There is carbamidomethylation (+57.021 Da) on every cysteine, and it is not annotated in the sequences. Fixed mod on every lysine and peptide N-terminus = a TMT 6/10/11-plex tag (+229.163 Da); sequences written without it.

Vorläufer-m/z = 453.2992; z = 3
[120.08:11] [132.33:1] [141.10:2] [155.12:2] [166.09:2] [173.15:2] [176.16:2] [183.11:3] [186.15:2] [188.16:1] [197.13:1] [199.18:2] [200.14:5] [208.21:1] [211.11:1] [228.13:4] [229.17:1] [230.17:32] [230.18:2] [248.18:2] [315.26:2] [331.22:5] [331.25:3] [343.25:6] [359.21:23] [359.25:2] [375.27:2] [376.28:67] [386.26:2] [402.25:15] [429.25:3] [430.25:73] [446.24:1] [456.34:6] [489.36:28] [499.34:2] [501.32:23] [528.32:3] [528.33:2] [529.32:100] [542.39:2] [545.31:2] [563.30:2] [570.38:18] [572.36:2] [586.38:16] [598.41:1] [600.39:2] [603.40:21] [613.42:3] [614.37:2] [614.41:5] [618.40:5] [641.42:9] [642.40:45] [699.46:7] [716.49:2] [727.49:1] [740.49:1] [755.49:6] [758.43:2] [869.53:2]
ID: EAVLLNLK
Estimated confidence: 99%
Other candidates: -
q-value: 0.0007; Precursor neutral mass: 1356.876 Da; Order not fixed by the main ion series: none
What each peak is:
internal LN-CO 200.14
internal LN 228.13
whole tag 230.17
a1 331.22
b1 359.21
y1-NH3 359.25
y1 376.28
a2 402.25
b2 430.25
y2 489.36
a3 501.32
b3 529.32
y3-NH3 586.38
y3 603.40
a4 614.41
b4 642.40
y4-NH3 699.46
y4 716.49
a5 727.49
b5 755.49
b6 869.53

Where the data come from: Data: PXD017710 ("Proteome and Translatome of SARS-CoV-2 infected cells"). The biological material was derived from Homo sapiens. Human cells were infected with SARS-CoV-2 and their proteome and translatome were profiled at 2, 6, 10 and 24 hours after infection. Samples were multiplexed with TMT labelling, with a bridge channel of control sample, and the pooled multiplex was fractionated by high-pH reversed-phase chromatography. The sample: run type: fraction series; material: cells; fraction: 6. Protease used: trypsin. Tandem mass spectra were obtained on Q Exactive HF by means of HCD fragmentation.